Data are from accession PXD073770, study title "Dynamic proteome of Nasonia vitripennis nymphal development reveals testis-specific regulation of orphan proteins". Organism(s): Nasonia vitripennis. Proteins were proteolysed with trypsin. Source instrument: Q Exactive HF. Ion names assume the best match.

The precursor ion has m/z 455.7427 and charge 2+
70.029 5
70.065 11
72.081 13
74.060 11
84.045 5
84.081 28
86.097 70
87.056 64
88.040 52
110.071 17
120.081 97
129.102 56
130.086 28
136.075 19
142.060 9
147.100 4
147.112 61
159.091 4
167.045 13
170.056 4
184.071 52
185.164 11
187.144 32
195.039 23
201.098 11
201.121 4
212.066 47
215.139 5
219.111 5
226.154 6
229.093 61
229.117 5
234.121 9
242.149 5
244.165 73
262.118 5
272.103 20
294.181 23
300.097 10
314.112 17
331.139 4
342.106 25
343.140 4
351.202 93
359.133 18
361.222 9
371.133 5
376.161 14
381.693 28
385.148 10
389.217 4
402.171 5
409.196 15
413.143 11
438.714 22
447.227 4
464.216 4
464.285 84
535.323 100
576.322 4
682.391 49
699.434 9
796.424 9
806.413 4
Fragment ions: y(1) 147.112, y(2) 294.181, y(3) 351.202, y(4) 464.285, y(5) 535.323, y(6) 682.391, b(2) 229.093, b(3) 376.161, y(1)-H2O 129.102, y(1)-NH3 130.086, b(2)-NH3 212.066, b(3)-NH3 359.133, a(1) 87.056, a(2) 201.098, precursor-NH3^2+ 447.227, int. FA 219.111, int. NF-CO 234.121, int. ALG 242.149, int. NF 262.118, int. FALG 389.217, imm K-NH3 84.081, imm L/I 86.097, imm F 120.081
Suggested sequence: NNFALGFK - almost certain, 99%
Mods: none | Chemical formula: C43H63N11O11 | Precursor mass error: -0.0 ppm | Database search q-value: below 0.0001 | Protein match: Voltage-dependent anion-selective channel protein 3 (100120516, A0A7M7GKF6) | Residues: 167-174 | Organism: Nasonia vitripennis | Observed mass: 909.471 Da